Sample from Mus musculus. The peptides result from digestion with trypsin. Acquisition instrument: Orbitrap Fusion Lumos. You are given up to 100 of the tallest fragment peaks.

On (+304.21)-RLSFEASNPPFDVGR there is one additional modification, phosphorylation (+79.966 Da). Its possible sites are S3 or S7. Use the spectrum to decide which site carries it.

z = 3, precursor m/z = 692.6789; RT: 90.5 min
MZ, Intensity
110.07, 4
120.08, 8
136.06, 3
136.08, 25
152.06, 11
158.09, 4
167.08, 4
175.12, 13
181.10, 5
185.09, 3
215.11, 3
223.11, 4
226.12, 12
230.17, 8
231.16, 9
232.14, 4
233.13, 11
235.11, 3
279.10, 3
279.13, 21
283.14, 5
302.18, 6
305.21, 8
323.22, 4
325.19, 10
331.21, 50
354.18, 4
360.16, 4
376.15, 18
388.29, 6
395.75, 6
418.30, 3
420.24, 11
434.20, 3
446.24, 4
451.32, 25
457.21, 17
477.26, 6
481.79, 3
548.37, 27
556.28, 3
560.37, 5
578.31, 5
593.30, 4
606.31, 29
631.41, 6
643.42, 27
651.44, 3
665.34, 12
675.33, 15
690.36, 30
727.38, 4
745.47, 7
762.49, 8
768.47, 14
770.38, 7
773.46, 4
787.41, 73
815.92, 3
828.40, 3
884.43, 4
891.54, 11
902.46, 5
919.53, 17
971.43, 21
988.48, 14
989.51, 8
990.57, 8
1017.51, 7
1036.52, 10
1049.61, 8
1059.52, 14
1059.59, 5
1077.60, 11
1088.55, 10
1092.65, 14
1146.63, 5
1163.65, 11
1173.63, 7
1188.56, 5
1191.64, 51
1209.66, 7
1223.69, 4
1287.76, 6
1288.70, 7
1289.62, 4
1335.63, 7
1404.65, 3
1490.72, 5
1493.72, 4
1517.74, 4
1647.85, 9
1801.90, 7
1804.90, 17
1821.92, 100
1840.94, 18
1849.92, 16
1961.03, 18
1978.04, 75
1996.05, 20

The signal assigned to y9 at 988.48, y10 at 1059.52 and b6 at 1088.55 is compatible with S3 and not with S7. The modification is on S3: (+304.21)-RLS(+79.97)FEASNPPFDVGR.

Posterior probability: 0.99
Peak assignments: 120.08 = imm F | 158.09 = y1-17 | 175.12 = y1 | 215.11 = y2-17 | 231.16 = b1^2+ | 232.14 = y2 | 305.21 = intact tag | 331.21 = y3 | 360.16 = internal PFD | 395.75 = b4-98^2+ | 446.24 = y4 | 457.21 = internal PPFD | 556.28 = internal PPFDV | 593.30 = y5 | 643.42 = b3-98 | 690.36 = y6 | 770.38 = y7-17 | 787.41 = y7 | 884.43 = y8-17 | 919.53 = b5-98 | 988.48 = y9 | 989.51 = a5 | 990.57 = b6-98 | 1017.51 = b5 | 1059.52 = y10 | 1077.60 = b7-98 | 1088.55 = b6 | 1188.56 = y11 | 1191.64 = b8-98 | 1288.70 = b9-98 | 1289.62 = b8 | 1335.63 = y12 | 1404.65 = y13-98 | 1517.74 = y14-98 | 1647.85 = b12-98